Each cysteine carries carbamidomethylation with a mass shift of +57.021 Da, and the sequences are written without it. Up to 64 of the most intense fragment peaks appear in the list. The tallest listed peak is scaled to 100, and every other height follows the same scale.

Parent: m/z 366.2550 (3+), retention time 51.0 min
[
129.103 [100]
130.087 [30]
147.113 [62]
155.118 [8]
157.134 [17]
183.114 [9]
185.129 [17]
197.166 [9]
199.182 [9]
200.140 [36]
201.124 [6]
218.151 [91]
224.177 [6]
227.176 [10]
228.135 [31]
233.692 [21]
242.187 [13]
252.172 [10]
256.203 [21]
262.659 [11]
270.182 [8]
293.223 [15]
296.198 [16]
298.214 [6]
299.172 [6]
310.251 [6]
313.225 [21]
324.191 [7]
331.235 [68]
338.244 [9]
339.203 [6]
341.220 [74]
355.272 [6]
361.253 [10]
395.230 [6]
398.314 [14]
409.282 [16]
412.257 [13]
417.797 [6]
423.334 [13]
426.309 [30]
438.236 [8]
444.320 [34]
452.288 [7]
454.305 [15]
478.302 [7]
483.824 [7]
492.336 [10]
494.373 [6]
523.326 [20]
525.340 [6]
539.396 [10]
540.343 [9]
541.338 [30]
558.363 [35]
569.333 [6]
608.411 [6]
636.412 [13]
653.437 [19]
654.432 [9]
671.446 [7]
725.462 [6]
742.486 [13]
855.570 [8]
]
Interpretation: IKLAINLLAK (high)
Mods: none
Formula: C52H97N13O12
Precursor error: +4.7 ppm
Explained intensity: 77%
Bonds covered: 9 of 9
What each peak is: 129.10 is y1-H2O | 130.09 is y1-NH3 | 147.11 is y1 | 157.13 is int(LA-CO) | 185.13 is int(LA) | 199.18 is int(LL-CO) | 200.14 is y2-H2O | 201.12 is y2-NH3 | 218.15 is y2 | 224.18 is b2-H2O | 227.18 is int(LL) | 228.14 is int(IN) | 242.19 is b2 | 298.21 is int(LAI) | 299.17 is int(AIN) | 313.23 is y3-H2O | 331.24 is y3 | 338.24 is b3-NH3 | 341.22 is int(INL) | 355.27 is b3 | 398.31 is a4 | 409.28 is b4-NH3 | 412.26 is int(LAIN) | 426.31 is b4 | 444.32 is y4 | 454.31 is int(INLL) | 483.82 is y9-NH3²⁺ | 492.34 is y9²⁺ | 539.40 is b5 | 541.34 is y5-NH3 | 558.36 is y5 | 636.41 is b6-NH3 | 653.44 is b6 | 671.45 is y6 | 725.46 is y7-NH3 | 742.49 is y7 | 855.57 is y8

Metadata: organism=Homo sapiens. The proteins had been digested by trypsin. MS2 fragmentation method: HCD.